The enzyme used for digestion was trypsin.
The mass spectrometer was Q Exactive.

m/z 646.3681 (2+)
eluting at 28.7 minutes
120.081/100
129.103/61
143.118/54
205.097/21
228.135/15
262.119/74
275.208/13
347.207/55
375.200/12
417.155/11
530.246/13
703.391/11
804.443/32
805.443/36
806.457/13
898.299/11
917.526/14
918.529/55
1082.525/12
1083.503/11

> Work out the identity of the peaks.
  120.08 imm(F)
  129.10 y1-H2O
  205.10 b2
  228.14 int(GGI)
  262.12 b3
  275.21 y2
  347.21 a4
  375.20 b4
  703.39 y6
  804.44 y7
  917.53 y8

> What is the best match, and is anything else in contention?
FGGILTAEDLKK [99%]

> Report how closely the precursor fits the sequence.
Theoretical m/z = 646.3665, thus error = +2.5 ppm.

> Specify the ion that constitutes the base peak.
m/z: 120.081 | Ion: imm(F) | Description: the immonium ion of phenylalanine

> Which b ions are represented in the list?
b2, b3 and b4.

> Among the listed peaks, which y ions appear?
y2, y6, y7 and y8.